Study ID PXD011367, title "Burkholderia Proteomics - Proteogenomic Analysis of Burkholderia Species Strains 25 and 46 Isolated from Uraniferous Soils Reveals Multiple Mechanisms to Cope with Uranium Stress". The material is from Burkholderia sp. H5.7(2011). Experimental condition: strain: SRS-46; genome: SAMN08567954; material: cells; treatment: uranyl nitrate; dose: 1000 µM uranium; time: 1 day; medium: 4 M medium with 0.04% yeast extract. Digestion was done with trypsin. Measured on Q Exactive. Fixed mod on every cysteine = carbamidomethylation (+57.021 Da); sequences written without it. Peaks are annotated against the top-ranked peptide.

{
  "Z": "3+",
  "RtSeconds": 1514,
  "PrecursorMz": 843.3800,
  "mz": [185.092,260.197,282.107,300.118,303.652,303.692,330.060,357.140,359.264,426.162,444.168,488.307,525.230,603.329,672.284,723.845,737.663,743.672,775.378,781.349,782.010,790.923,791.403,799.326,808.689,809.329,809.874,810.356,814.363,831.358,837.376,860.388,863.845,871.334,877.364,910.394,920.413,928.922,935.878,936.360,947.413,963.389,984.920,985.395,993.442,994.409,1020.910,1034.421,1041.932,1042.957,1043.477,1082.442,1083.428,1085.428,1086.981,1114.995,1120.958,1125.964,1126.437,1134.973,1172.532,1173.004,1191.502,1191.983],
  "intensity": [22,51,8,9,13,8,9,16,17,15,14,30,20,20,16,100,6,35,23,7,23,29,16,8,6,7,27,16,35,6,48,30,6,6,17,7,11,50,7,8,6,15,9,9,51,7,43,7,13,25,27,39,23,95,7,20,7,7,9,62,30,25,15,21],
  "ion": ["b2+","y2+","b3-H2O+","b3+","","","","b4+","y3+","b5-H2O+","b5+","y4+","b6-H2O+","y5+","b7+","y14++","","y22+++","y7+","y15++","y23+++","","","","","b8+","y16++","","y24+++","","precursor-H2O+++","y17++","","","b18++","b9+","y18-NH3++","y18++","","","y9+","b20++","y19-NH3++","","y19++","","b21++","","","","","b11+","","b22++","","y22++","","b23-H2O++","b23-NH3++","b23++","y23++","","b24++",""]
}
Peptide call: SPDGSVEHTGDNRTGAGDGDDEVIK
Confidence in the match: confident, 99%
Modifications: none; Elemental formula: C100H158N32O45; Monoisotopic mass: 2527.1059 Da; Precursor mass error: +4.9 ppm; Cleavages seen: 18 of 24; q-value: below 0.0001; Order not fixed by the main ion series: N12-A16, G17-D18, G19-D20